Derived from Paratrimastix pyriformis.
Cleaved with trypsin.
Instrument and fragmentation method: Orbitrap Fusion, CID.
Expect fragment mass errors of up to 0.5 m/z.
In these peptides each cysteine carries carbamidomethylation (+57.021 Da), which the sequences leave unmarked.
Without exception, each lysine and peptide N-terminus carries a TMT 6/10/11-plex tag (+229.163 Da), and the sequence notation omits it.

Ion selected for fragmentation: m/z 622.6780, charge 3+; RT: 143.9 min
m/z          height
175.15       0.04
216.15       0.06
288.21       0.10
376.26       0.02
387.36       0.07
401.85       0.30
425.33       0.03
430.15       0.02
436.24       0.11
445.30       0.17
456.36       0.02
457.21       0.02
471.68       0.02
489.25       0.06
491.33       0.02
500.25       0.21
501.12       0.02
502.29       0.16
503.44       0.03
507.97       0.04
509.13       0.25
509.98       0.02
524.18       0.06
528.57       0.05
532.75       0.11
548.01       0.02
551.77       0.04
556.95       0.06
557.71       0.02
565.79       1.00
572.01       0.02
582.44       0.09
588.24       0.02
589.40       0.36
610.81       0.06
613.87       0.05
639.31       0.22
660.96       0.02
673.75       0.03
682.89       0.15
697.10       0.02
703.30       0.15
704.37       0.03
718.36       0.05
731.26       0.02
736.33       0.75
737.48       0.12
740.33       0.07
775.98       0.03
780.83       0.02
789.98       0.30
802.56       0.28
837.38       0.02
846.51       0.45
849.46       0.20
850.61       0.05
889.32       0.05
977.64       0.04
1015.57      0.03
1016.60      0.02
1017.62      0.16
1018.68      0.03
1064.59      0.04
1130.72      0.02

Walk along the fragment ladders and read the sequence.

Precursor (3+) at m/z 622.6780: neutral mass 1865.012 Da.

y-ion series, C-terminus onward, starting at 19.018 (water plus a proton):
y1 175.15: +156.13 = R
y2 288.21: +113.06 = L/I
y3 387.36: +99.15 = V
y4 502.29: +114.93 = D
y5 589.40: +87.11 = S
y6 736.33: +146.93 = F
y7 849.46: +113.13 = L/I
y8 977.64: +128.18 = Q
y9 1064.59: +86.95 = S
Gap from the last y ion to MH+: 801.43 = a gap (residues unknown)

b ladder, read from the N-terminal end, beginning with a proton (1.007):
b? 588.24: +587.23 = a gap (residues unknown)
b? 703.30: +115.06 = D
b? 802.56: +99.26 = V
b? 889.32: +86.76 = S
b? 1017.62: +128.30 = Q
b? 1130.72: +113.10 = L/I

The steps fix <587.23>DVSQLFSDVLR, where a mass stands for residues that they leave open. I and L are not distinguished.

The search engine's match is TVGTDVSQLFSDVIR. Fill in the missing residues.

The gap of 587.23 is [TMT6plex]-TVGT, calculated 587.348.
The peptide's calculated mass is 1865.010 Da.

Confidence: 0.99
Peak assignments: 175.15 is y_1, 288.21 is y_2, 387.36 is y_3, 401.85 is b_6²⁺, 425.33 is y_7²⁺, 436.24 is b_7-H2O²⁺, 445.30 is b_7²⁺, 489.25 is y_8²⁺, 500.25 is b_8-H2O²⁺, 502.29 is y_4, 503.44 is y_4 isotope, 509.13 is b_8²⁺, 532.75 is y_9²⁺, 556.95 is b_9-H2O²⁺, 565.79 is b_9²⁺, 582.44 is y_10²⁺, 588.24 is b_4, 589.40 is y_5, 639.31 is b_10²⁺, 682.89 is b_11²⁺, 703.30 is b_5, 704.37 is b_5 isotope, 718.36 is y_6-H2O, 736.33 is y_6, 737.48 is y_6 isotope, 740.33 is b_12²⁺, 789.98 is b_13²⁺, 802.56 is b_6, 846.51 is b_14²⁺, 849.46 is y_7, 850.61 is y_7 isotope, 889.32 is b_7, 977.64 is y_8, 1017.62 is b_8, 1018.68 is b_8 isotope, 1064.59 is y_9, 1130.72 is b_9